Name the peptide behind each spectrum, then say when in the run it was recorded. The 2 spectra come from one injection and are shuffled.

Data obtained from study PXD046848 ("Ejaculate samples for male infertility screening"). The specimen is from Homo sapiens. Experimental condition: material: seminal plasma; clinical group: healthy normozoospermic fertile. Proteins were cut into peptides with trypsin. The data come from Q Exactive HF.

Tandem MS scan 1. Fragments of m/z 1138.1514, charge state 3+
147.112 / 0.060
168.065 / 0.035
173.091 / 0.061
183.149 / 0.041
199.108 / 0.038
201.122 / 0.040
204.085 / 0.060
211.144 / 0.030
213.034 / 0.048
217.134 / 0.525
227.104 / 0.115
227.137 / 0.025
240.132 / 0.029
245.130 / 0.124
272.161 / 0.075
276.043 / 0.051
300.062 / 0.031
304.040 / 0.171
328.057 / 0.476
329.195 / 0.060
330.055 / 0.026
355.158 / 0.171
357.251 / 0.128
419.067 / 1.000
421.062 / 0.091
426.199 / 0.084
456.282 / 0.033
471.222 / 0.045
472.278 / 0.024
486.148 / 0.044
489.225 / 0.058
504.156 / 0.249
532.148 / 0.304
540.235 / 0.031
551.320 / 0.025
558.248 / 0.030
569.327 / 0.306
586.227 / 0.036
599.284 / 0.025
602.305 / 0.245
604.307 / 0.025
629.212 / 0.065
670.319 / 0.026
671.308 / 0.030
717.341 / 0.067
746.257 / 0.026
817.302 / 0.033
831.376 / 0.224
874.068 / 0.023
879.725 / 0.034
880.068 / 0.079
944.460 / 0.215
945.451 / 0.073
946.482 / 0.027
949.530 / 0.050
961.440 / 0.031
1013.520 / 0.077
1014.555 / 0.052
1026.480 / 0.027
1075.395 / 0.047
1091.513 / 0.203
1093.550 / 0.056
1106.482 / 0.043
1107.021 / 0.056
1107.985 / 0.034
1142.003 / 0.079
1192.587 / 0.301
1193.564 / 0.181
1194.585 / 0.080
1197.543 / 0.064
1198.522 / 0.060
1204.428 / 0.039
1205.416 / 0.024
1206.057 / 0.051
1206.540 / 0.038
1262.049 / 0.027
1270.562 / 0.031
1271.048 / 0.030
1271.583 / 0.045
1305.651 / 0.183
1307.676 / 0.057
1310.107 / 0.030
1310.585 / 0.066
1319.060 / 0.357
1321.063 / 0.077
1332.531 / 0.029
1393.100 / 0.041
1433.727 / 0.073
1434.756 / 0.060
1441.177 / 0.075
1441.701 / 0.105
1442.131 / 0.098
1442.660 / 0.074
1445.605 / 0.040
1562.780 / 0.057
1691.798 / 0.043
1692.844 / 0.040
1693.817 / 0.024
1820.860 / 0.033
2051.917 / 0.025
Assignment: C(+39.99)C(+57.02)DLPFPEQAC(+57.02)C(+57.02)AEEEKLTFINDLC(+57.02)GPR [fairly high, 90%]
What each peak is: int LP-CO (183.149); int PE-CO (199.108); int LP (211.144); int PF-CO (217.134); int PE (227.104); int PF (245.130); a2+ (276.043); b2+ (304.040); y3+ (329.195); int PEQ (355.158); b3+ (419.067); int PEQA (426.199); int PFPE (471.222); int EKLT (472.278); y4+ (489.225); a4+ (504.156); b4+ (532.148); int PEQAC(+57.02) (586.227); int PFPEQ (599.284); y5+ (602.305); b5+ (629.212); int PFPEQA (670.319); y6+ (717.341); int PEQAC(+57.02)C(+57.02) (746.257); y7+ (831.376); y8+ (944.460); y16++ (946.482); y17++ (1026.480); y9+ (1091.513); y18++ (1106.482); y19++ (1142.003); y10+ (1192.587); y20-NH3++ (1197.543); y20++ (1206.057); y21-NH3++ (1262.049); y21++ (1270.562); y11+ (1305.651); y22-H2O++ (1310.107); y22-NH3++ (1310.585); y24++ (1441.177); y13+ (1562.780); y15+ (1820.860); y17+ (2051.917)
Eluted at 68.8 min

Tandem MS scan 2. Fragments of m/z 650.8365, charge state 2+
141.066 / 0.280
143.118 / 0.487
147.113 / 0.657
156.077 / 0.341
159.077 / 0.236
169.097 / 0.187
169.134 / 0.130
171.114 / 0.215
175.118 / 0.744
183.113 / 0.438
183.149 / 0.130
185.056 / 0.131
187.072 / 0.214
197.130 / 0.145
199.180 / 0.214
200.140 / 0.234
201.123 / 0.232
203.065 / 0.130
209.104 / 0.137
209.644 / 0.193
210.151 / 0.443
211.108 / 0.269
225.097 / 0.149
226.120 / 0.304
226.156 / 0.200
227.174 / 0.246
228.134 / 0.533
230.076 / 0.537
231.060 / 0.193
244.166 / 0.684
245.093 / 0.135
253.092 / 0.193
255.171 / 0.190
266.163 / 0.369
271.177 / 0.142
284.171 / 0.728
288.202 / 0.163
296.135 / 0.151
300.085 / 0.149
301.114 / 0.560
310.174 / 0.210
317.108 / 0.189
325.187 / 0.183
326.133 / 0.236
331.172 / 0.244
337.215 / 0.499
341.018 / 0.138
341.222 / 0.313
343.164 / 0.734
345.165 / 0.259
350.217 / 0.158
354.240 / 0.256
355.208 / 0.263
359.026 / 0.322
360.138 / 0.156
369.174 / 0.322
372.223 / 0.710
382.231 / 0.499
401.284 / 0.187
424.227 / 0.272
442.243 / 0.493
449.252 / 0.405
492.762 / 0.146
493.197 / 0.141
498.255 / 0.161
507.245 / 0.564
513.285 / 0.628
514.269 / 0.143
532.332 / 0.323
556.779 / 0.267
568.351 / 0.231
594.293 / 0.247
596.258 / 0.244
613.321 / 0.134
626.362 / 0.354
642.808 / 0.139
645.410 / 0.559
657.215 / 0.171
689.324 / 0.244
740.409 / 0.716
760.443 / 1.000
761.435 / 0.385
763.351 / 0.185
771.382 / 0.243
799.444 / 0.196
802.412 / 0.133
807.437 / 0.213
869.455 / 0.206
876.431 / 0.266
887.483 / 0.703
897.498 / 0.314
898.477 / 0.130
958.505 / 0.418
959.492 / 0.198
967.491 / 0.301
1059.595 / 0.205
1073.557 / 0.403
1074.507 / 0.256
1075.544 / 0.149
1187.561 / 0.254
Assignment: INDAFNLASAHK [high, 99%]
What each peak is: y1+ (147.113); a2+ (200.140); b2-NH3+ (211.108); b2+ (228.134); y2-H2O+ (266.163); y2+ (284.171); int SAH (296.135); int NDA (301.114); b3-NH3+ (326.133); b3+ (343.164); y3+ (355.208); y4-H2O+ (424.227); y4+ (442.243); y5+ (513.285); y11++ (594.293); y6+ (626.362); y7+ (740.409); b7-NH3+ (771.382); y8-H2O+ (869.455); y8+ (887.483); y9+ (958.505); y10+ (1073.557); y11+ (1187.561)
Eluted at 40.4 min